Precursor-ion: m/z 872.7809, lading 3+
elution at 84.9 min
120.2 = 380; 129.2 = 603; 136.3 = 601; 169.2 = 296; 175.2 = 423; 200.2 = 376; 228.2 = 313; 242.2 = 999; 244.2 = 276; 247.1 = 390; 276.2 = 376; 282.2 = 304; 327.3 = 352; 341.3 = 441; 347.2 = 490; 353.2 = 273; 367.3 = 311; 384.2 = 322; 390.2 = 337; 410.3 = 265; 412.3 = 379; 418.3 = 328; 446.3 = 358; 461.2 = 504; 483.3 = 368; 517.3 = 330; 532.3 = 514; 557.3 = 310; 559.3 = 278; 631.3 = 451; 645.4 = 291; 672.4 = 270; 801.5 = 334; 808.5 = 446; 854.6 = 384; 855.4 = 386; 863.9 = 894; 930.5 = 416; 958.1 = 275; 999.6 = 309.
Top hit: MDIQITHQVTEFDKEELLTGLR
Conf.: 90%
Molecular formula: C114H186N30O38S
Calculated mass: 2615.3265 Da
Precursor mass error: -2.2 ppm
Intensity explained: 22%
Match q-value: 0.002
Neutral mass: 2615.321 Da
Marked peaks: 120.2 immonium F; 175.2 y1; 247.1 b2; 327.3 y3-H2O; 446.3 y4; 559.3 y5; 672.4 y6; 801.5 y7; 930.5 y8; 958.1 y16²⁺

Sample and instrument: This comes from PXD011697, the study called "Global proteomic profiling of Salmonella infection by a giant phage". Sample source (organism): Salmonella phage SPN3US. Sample conditions: material: cells; medium: M9CA medium with glucose. Peptides were produced with trypsin as the protease. The experiment used Orbitrap Fusion Lumos as its mass spectrometer. Fragment masses are of low resolution, good to about 0.5 m/z.